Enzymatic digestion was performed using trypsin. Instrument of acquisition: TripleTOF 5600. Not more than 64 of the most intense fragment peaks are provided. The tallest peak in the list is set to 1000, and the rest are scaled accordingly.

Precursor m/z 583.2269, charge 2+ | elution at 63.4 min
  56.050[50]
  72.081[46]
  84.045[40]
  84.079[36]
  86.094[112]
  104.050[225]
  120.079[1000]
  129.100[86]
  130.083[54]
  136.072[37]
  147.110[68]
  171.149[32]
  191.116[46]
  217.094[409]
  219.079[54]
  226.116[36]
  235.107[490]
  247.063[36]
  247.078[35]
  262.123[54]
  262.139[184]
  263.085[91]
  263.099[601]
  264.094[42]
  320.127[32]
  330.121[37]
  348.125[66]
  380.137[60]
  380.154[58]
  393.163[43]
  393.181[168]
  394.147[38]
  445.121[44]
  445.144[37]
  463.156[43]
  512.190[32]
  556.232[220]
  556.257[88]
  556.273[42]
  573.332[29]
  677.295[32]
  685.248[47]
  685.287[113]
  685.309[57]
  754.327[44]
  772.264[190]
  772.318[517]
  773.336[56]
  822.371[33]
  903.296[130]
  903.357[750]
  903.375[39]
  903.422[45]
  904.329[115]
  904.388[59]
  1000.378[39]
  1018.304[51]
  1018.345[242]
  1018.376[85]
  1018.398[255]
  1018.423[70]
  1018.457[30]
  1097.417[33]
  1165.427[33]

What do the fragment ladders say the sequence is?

The precursor appears at m/z 583.2269 with charge 2+; its neutral mass is 1164.439 Da.

In the y series, reading runs from the C-terminus and begins at water plus a proton (19.018):
y1 147.110: +128.092 = K
y2 262.139: +115.029 = D
y3 393.181: +131.042 = M
y4 556.232: +163.051 = Y
y5 685.287: +129.055 = E
y6 772.318: +87.031 = S
y7 903.357: +131.039 = M
y8 1018.376: +115.019 = D
Remainder from the last y ion to MH+: 147.07 = F

b ladder (N-terminus first), start = proton (1.007):
b2 263.099: +262.092 = a gap that may be D + F, or M + M (this step gives no order)
b3 394.147: +131.048 = M
b(n) 904.329: +510.182 = a gap (residues unknown)
MH+ - H2O - last b ion: 243.11 = a gap that may be D + K, or G + W (this step gives no order)

FDMSEYMDK is the matched peptide, and its calculated mass is 1164.447 Da.

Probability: 0.99
Fragment assignments: y1 at 147.110, y2 at 262.139, y3 at 393.181, y4 at 556.232, y5 at 685.287, y6 at 772.318, y7 at 903.357, y8 at 1018.376, b2 at 263.099, b3 at 394.147, b7 at 904.329, y1-H2O at 129.100, y1-NH3 at 130.083, y6-H2O at 754.327, y8-H2O at 1000.378, b4-H2O at 463.156, a2 at 235.107, int MS at 219.079, int DM at 247.078, int MSE at 348.125, immonium E-H2O at 84.045, immonium K-NH3 at 84.079, immonium M at 104.050, immonium F at 120.079